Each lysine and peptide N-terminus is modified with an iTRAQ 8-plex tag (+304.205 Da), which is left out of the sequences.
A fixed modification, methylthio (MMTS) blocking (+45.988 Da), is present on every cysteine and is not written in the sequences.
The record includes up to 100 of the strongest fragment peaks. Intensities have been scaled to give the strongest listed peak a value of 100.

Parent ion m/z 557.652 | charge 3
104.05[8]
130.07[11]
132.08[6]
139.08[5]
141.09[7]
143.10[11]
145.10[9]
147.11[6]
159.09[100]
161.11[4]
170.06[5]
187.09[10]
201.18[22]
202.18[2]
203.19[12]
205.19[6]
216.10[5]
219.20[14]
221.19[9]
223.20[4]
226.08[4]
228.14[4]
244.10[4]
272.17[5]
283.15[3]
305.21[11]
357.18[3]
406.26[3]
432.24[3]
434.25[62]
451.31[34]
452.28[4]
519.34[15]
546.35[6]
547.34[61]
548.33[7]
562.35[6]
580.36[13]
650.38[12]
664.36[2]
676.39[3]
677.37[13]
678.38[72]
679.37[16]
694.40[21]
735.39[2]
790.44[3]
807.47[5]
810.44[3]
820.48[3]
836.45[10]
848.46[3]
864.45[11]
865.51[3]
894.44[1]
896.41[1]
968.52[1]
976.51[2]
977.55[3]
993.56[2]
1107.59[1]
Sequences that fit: {"ELMWLNEK": 0.99}
Modified residues: only the fixed ones | Elemental formula: C62[13C]14H123N17[15N]2O20S | Matched intensity: 64% | Source protein: Plectin (PLEC, Q15149) | Taxon: Homo sapiens | Observed mass: 1669.934 Da | Order not fixed by the main ion series: none
Peak labels: 104.05 = imm M, 159.09 = imm W, 228.14 = internal LN, 406.26 = a1, 434.25 = b1, 451.31 = y1, 519.34 = a2, 547.34 = b2, 562.35 = y2-H2O, 580.36 = y2, 650.38 = a3, 676.39 = y3-H2O, 677.37 = y3-NH3, 678.38 = b3, 694.40 = y3, 807.47 = y4, 864.45 = b4, 977.55 = b5, 993.56 = y5, 1107.59 = y6-NH3

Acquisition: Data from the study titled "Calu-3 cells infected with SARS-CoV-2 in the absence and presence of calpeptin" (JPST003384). Taxon: Homo sapiens. Experimental condition: strain: Calu-3; material: cells. Digestion: trypsin. The peptides were measured on TripleTOF 5600.